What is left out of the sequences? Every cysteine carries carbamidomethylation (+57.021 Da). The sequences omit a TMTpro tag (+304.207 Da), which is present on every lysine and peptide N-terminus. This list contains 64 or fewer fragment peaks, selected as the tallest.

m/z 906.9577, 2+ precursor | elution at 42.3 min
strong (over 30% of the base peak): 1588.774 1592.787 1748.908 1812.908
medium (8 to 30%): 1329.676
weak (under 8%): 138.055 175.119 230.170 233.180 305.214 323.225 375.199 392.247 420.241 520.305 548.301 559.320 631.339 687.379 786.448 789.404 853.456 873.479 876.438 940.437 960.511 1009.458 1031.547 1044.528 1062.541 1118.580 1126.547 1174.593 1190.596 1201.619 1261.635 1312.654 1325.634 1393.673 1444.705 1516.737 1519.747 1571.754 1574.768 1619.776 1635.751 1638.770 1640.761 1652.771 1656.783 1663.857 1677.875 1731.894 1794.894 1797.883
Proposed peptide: DQM[+15.9949]SASSVQALAER - confident
Modifications: oxidation on M3 | Mass error: +0.0 ppm | Bonds covered: 12 of 13 | From protein: Syntaxin-6 (Stx6, Q63635) | Taxon: Rattus norvegicus | Order not fixed by the main ion series: A12-E13
Fragment annotation: 175.119 (y1), 305.214 (whole tag), 375.199 (y3), 392.247 (a1), 420.241 (b1), 520.305 (a2), 548.301 (b2), 559.320 (y5), 631.339 (b3-CH4SO), 687.379 (y6), 786.448 (y7), 789.404 (b5-CH4SO), 873.479 (y8), 876.438 (b6-CH4SO), 940.437 (b6), 960.511 (y9), 1009.458 (b7-H2O), 1031.547 (y10), 1062.541 (b8-CH4SO), 1118.580 (y11), 1126.547 (b8), 1190.596 (b9-CH4SO), 1201.619 (y12-CH4SO), 1261.635 (b10-CH4SO), 1325.634 (b10), 1329.676 (y13-CH4SO), 1393.673 (y13), 1812.908 (prec)

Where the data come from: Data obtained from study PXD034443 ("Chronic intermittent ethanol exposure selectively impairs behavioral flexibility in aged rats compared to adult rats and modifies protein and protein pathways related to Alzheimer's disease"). Organism(s): Rattus norvegicus. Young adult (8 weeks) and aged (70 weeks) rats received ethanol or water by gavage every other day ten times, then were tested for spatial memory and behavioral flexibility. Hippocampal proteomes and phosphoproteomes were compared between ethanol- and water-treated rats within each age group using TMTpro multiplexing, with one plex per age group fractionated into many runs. Sample conditions: material: hippocampus; time: aged (70 weeks old at start); tmt mix: ethanol gavage and water gavage rats; fraction: 12. Digestion of the proteins employed trypsin. Analysis was carried out on Q Exactive HF.